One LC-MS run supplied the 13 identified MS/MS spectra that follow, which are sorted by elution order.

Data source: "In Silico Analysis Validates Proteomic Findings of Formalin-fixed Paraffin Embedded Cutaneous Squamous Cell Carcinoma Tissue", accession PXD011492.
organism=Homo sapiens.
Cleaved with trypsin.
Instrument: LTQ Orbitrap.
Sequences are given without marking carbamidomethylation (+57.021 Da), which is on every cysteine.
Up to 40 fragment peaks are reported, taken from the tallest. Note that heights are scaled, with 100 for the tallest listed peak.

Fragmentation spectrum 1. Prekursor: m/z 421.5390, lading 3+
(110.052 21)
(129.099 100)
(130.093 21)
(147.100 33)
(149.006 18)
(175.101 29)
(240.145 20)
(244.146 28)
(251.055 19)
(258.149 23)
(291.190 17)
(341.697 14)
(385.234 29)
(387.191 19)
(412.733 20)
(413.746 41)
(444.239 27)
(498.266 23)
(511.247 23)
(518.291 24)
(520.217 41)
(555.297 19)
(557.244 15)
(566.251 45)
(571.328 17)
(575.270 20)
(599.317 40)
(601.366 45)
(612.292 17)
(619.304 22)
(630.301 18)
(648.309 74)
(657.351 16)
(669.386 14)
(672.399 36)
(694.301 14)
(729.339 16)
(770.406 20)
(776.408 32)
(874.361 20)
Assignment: IEDEKKDEEK (prob. 90%)
Formula: C52H87N13O23; Explained intensity: 25%; Bonds covered: 4 of 9; Protein: Nucleosome assembly protein 1-like 1 (NAP1L1, P55209); Location: 152-161; Observed mass: 1261.595 Da
Fragment annotation:
ion	m/z
y2-H2O	258.149
y3-H2O	387.191
y4	520.217
y9-H2O++	566.251
y9++	575.270
y5-H2O	630.301
y5	648.309
y6	776.408

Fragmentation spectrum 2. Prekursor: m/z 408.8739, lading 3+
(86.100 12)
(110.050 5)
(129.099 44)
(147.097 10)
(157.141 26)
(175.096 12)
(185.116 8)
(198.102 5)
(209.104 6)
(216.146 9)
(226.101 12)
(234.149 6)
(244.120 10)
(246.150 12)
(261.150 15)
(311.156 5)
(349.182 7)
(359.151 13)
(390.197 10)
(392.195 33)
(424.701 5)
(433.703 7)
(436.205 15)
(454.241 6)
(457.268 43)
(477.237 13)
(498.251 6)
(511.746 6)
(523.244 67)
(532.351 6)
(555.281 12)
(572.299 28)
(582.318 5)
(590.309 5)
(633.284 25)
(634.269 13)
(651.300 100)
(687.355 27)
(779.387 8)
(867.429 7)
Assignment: ALSSSKQSSSSR (prob. 90%)
Formula: C47H85N17O21; Explained intensity: 41%; Bonds covered: 6 of 11; Protein: Activated RNA polymerase II transcriptional coactivator p15 (SUB1, P53999); Location: 48-59; Observed mass: 1223.600 Da
Fragment annotation:
ion	m/z
y3++	175.096
y3	349.182
y7++	390.197
y4	436.205
y9++	477.237
y10-H2O++	511.746
y5	523.244
y6-H2O	633.284
y6-NH3	634.269
y6	651.300
y7	779.387

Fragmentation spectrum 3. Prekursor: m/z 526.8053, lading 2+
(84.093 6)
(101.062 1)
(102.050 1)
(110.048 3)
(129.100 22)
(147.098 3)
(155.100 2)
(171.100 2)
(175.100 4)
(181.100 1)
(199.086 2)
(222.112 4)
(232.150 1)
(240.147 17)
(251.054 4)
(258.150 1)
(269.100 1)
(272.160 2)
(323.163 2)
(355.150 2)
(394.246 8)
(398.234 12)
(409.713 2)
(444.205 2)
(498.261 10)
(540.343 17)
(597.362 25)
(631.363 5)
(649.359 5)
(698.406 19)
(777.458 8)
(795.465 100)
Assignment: EKPTGPPAKK (prob. 90%)
Formula: C47H81N13O14; Explained intensity: 69%; Bonds covered: 4 of 9; Protein: Allograft inflammatory factor 1 (AIF1, P55008); Location: 132-141; Observed mass: 1051.596 Da
Fragment annotation:
ion	m/z
y1-H2O	129.100
y8++	398.234
y5	540.343
y6	597.362
y7	698.406
y8-H2O	777.458
y8	795.465

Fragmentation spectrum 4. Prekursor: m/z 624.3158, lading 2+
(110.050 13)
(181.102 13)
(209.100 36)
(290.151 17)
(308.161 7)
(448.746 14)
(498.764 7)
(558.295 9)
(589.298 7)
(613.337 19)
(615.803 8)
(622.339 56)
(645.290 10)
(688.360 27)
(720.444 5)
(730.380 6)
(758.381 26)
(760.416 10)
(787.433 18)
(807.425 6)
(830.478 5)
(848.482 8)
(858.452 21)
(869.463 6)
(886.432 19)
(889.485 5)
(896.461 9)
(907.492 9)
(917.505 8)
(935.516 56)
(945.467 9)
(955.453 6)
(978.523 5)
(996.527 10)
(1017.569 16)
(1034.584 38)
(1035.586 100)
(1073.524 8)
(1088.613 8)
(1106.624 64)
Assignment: NRDASTLQSQK (prob. 90%)
Formula: C49H86N18O20; Explained intensity: 12%; Bonds covered: 3 of 10; Protein: High mobility group nucleosome-binding domain-containing protein 4 (HMGN4, O00479); Location: 72-82; Observed mass: 1246.617 Da
Fragment annotation:
ion	m/z
y10-H2O++	558.295
p-NH3++	615.803
b6	645.290
a7	730.380
b7	758.381
b8	886.432
b9-H2O	955.453

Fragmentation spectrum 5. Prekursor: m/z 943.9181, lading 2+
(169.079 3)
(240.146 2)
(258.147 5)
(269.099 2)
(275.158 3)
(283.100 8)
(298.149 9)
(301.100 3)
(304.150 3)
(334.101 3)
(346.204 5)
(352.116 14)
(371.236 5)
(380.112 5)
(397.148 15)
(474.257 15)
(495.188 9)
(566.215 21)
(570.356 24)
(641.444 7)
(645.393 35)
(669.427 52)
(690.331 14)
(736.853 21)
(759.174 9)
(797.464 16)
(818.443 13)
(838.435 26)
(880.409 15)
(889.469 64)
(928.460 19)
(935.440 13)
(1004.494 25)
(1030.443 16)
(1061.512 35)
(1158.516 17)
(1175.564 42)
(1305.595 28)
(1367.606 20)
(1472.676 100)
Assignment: EGNNPAENGDAKTDQAQK (prob. 90%)
Formula: C74H119N25O33; Explained intensity: 55%; Bonds covered: 9 of 17; Protein: Non-histone chromosomal protein HMG-17 (HMGN2, P05204); Location: 65-82; Observed mass: 1885.822 Da
Fragment annotation:
ion	m/z
y2-NH3	258.147
b3-H2O	283.100
y3	346.204
b4-H2O	397.148
y4	474.257
b5-NH3	495.188
b6-NH3	566.215
y6	690.331
y14++	736.853
y7	818.443
y8	889.469
y9	1004.494
y10	1061.512
y11-NH3	1158.516
y11	1175.564
y14	1472.676

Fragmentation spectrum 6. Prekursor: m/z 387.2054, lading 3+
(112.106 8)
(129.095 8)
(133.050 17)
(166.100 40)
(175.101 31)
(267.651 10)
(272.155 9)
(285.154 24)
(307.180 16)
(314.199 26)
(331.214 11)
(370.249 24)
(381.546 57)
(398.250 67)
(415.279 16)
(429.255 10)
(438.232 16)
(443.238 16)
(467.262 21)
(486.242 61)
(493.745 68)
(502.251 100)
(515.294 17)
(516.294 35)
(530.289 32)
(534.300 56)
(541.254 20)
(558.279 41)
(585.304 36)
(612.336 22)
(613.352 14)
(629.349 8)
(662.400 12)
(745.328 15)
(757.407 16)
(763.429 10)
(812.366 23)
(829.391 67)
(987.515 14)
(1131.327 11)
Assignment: RQICVGDRR (prob. 99%)
Formula: C45H82N20O14S; Explained intensity: 52%; Bonds covered: 5 of 8; Protein: Cathepsin G (CTSG, P08311); Location: 183-191; Observed mass: 1158.594 Da
Fragment annotation:
ion	m/z
y2-NH3	314.199
y2	331.214
a3	370.249
b3	398.250
y7++	438.232
y4-NH3	486.242
y8-NH3++	493.745
y8++	502.251
b4-NH3	541.254
b4	558.279
y5-NH3	585.304
y6-NH3	745.328
b7-NH3	812.366
b7	829.391

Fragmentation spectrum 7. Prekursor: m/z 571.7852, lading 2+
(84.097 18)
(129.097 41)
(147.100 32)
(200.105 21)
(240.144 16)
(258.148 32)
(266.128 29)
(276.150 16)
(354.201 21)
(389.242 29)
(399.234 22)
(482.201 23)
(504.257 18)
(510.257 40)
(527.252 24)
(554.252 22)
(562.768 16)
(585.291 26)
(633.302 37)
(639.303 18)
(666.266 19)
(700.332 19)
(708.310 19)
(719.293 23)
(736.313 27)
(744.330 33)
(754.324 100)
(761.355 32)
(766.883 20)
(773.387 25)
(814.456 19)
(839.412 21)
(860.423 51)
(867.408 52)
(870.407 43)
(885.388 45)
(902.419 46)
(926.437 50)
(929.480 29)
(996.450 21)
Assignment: AQYYLDLEK (prob. 95%)
Formula: C53H79N11O17; Explained intensity: 29%; Bonds covered: 4 of 8; Protein: Meiosis-specific nuclear structural protein 1 (MNS1, Q8NEH6); Location: 185-193; Observed mass: 1141.556 Da
Fragment annotation:
ion	m/z
y2	276.150
y4	504.257
y8-H2O++	527.252
b5	639.303
b6-H2O	736.313
b6	754.324
a7	839.412
b7	867.408
y7-NH3	926.437
b8	996.450

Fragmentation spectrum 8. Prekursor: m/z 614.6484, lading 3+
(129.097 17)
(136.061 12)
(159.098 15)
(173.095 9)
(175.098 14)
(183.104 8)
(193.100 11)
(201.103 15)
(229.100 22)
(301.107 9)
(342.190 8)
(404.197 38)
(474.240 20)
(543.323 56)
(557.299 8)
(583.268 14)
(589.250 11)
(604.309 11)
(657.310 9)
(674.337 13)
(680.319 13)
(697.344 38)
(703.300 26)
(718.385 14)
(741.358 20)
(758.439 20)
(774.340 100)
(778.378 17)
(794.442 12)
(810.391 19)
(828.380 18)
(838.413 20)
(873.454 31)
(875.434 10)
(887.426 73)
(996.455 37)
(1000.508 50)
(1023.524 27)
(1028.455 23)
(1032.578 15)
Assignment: GYWGNKIGKPHTVPCK (prob. 90%)
Formula: C84H128N24O21S; Explained intensity: 14%; Bonds covered: 6 of 15; Protein: Small ribosomal subunit protein uS5 (RPS2, P15880); Location: 168-183; Observed mass: 1840.923 Da
Fragment annotation:
ion	m/z
y3	404.197
y5	604.309
y13++	718.385
y6	741.358
y7	838.413
y9	1023.524

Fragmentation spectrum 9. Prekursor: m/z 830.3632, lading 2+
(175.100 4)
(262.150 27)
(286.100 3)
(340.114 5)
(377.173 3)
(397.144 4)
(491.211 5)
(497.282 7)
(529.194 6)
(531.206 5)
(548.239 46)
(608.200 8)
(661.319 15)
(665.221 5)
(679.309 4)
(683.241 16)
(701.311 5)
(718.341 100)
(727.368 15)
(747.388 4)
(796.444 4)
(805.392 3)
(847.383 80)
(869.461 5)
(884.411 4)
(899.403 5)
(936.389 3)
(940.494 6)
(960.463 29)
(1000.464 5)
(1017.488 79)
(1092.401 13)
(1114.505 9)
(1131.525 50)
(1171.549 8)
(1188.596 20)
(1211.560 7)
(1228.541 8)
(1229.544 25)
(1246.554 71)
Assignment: GGGGGQDNGLEGLGNDSR (prob. 99%)
Formula: C63H102N24O29; Explained intensity: 76%; Bonds covered: 11 of 17; Protein: U1 small nuclear ribonucleoprotein 70 kDa (SNRNP70, P08621); Location: 394-411; Observed mass: 1658.712 Da
Fragment annotation:
ion	m/z
y2	262.150
y3	377.173
b6-NH3	397.144
y4	491.211
b7	529.194
y5-NH3	531.206
y5	548.239
y6	661.319
y7-NH3	701.311
y7	718.341
y8	847.383
y9	960.463
y10-NH3	1000.464
y10	1017.488
y11-NH3	1114.505
y11	1131.525
y12-H2O	1228.541
y12	1246.554

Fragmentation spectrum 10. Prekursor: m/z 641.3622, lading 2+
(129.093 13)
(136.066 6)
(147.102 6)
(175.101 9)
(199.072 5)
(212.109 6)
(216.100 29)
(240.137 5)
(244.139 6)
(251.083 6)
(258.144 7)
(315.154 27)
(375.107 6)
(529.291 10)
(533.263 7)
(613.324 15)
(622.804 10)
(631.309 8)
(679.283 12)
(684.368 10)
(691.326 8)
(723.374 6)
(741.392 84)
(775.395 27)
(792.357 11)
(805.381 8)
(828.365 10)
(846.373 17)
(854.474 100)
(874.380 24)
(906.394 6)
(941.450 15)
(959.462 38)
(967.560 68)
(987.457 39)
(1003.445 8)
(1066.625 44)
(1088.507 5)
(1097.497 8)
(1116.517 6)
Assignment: SQVILGAHSITR (prob. 90%)
Formula: C55H96N18O17; Explained intensity: 43%; Bonds covered: 5 of 11; Protein: Granzyme A (GZMA, P12544); Location: 76-87; Observed mass: 1280.710 Da
Fragment annotation:
ion	m/z
b2-NH3	199.072
y6	684.368
y7-H2O	723.374
y7	741.392
y8	854.474
y9	967.560
y10	1066.625

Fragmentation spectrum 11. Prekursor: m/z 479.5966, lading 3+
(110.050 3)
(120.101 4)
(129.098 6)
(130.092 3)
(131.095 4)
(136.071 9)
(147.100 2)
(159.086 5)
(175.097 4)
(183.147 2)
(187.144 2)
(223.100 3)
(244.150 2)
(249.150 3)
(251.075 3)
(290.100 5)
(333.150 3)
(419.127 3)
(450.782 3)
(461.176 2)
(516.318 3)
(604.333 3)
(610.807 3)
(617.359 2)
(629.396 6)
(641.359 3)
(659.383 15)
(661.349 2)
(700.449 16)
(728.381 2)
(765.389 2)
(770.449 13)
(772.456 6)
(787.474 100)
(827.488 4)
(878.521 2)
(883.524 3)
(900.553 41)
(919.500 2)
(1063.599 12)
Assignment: ASAGSYISALRVNK (prob. 90%)
Formula: C62H105N19O20; Explained intensity: 64%; Bonds covered: 7 of 13; Protein: Proteasome subunit beta type-8 (PSMB8, P28062); Location: 92-105; Observed mass: 1435.768 Da
Fragment annotation:
ion	m/z
y8++	450.782
y4	516.318
y11++	604.333
y5	629.396
y6	700.449
y7-NH3	770.449
y7	787.474
y8-NH3	883.524
y8	900.553
y9	1063.599

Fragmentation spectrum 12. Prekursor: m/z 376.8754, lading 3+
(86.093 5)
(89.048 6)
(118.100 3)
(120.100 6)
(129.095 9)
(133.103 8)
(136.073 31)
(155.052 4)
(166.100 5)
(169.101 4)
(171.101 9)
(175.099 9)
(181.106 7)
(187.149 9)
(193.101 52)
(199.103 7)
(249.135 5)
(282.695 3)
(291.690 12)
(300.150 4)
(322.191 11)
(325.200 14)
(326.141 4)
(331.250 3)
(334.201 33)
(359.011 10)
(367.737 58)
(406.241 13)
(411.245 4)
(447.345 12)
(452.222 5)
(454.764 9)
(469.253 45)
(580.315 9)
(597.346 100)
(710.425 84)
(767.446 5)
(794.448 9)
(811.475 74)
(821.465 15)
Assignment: GYPTIKFFR (prob. 99%)
Formula: C56H81N13O12; Explained intensity: 53%; Bonds covered: 5 of 8; Protein: Protein disulfide-isomerase (P4HB, P07237); Location: 98-106; Observed mass: 1127.604 Da
Fragment annotation:
ion	m/z
immonium Y	136.073
y6++	406.241
y3-NH3	452.222
y7++	454.764
y3	469.253
y4-NH3	580.315
y4	597.346
y5	710.425
y6-NH3	794.448
y6	811.475

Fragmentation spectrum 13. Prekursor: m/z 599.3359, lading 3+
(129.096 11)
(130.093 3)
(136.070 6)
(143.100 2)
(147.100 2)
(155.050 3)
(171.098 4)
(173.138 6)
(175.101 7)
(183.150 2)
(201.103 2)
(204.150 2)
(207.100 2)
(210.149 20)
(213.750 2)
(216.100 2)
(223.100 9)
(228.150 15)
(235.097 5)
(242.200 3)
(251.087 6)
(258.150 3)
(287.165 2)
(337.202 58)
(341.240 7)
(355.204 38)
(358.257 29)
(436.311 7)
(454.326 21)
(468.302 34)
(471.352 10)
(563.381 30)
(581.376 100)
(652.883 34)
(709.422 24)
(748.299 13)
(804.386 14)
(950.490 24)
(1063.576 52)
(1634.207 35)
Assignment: GASYILKLANRLYGEK (prob. 90%)
Formula: C82H134N22O23; Explained intensity: 21%; Bonds covered: 5 of 15; Protein: Leukocyte elastase inhibitor (SERPINB1, P30740); Location: 81-96; Observed mass: 1794.986 Da
Fragment annotation:
ion	m/z
b3	216.100
y11++	652.883
y12++	709.422
y8	950.490
y9	1063.576